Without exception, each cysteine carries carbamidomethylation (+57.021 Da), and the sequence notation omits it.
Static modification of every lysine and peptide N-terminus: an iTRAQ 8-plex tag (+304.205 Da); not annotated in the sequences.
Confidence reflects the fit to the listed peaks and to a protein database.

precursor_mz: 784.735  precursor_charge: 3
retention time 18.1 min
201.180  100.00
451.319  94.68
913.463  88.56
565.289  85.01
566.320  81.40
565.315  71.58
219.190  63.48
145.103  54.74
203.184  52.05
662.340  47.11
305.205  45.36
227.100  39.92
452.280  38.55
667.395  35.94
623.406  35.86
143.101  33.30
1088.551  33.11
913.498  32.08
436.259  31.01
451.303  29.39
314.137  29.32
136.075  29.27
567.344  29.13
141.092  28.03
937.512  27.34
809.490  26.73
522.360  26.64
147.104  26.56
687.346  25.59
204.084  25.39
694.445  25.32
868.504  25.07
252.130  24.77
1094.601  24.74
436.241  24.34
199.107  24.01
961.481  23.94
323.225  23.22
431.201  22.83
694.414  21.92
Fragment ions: 451.319 = y1+ | 522.360 = y2+ | 623.406 = y3+ | 694.445 = y4+ | 436.259 = b1+ | 565.289 = b2+ | 662.340 = b3+ | 913.463 = b6+
Suggested sequence: MEPPPGPATSFGANATAK
P(correct): 0.90
Runners-up: none
Calculated mass: 2351.2405 Da
Cleavages seen: 8 of 17
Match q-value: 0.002
Stretches of unproven order: P4-G6, P7-N14

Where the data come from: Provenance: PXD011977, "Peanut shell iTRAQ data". The sample originates from Arachis hypogaea. Experimental condition: run type: fraction series; material: shell; extract: high-pH reversed-phase peptide fraction; itraq channels: mixed treatment conditions. Cleaved with trypsin. The spectra were recorded on TripleTOF 5600.